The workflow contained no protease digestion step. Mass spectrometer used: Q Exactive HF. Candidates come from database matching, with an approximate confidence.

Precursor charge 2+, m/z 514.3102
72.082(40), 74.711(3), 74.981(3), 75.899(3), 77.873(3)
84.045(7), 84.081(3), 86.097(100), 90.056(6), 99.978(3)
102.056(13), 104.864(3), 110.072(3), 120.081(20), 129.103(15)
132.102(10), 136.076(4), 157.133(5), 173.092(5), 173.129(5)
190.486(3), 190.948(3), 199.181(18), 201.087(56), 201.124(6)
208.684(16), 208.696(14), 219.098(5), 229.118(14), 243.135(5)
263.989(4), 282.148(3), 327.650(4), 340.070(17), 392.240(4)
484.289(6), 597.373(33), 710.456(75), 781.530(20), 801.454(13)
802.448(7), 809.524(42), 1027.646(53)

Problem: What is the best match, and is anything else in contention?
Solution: RIVDLLVEA
Match confidence: 98%

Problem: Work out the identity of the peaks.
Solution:
- y1, 90.056
- y2, 219.098
- b4, 484.289
- b5, 597.373
- b6, 710.456
- b7, 809.524
- y2-H2O, 201.087
- a7, 781.530
- internal-DL-CO, 201.124
- internal-DL, 229.118
- Imm-V, 72.082
- Imm-E-H2O, 84.045
- Imm-L/I, 86.097
- Imm-E, 102.056

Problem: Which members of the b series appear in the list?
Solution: b4, b5, b6 and b7.